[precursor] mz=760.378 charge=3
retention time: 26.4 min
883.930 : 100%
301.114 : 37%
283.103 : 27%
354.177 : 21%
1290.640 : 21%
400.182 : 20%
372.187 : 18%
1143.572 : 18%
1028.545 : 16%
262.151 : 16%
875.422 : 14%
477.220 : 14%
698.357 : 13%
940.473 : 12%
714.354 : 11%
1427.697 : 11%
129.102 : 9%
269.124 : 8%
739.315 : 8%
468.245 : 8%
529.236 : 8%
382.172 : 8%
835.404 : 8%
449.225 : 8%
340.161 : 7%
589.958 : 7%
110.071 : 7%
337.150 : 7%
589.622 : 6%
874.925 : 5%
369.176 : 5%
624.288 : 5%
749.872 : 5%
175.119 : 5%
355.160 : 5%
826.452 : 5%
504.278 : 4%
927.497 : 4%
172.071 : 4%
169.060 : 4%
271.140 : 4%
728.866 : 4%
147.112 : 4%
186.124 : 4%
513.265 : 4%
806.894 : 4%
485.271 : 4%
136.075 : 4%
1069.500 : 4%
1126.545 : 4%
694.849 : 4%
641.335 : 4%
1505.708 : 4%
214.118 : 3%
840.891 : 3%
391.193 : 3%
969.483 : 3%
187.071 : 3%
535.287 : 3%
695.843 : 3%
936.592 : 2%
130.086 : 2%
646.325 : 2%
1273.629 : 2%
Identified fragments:
110.071	imm H
169.060	b2-H2O
172.071	int. GN
175.119	y1
186.124	int. KG
187.071	b2
214.118	int. NV
262.151	y2
269.124	int. PGN
271.140	int. GNV
283.103	b3-H2O
301.114	b3
340.161	int. PGNA
372.187	a4
382.172	b4-H2O
391.193	y3
400.182	b4
477.220	int. PGNAH
485.271	a5
504.278	y4
513.265	b5
624.288	int. PGNAHF
641.335	y5
698.357	y6
714.354	y12(2+)
749.872	y13(2+)
806.894	y14(2+)
826.452	y7
835.404	y15(2+)
874.925	y16-H2O(2+)
875.422	y16-NH3(2+)
883.930	y16(2+)
927.497	y8
940.473	y17(2+)
1028.545	y9
1126.545	y10-NH3
1143.572	y10
1290.640	y11
1427.697	y12
Candidate peptides:
- EGNVIPGNAHFDTTKGHIESR - 0.99
Intensity explained: 78% | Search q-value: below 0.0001 | Residues whose order the peaks leave open: E1-G2

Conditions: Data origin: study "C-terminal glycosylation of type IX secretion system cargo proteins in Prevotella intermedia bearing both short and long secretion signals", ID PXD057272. The biological material was derived from Prevotella intermedia ATCC 25611 = DSM 20706. Sample details: strain: ATCC 25611; medium: brain-heart infusion and tryptic soy broth with hemin, vitamin K and cysteine; time: 24 h growth. Digestion protease: trypsin. The peptides were measured on Orbitrap Fusion Lumos.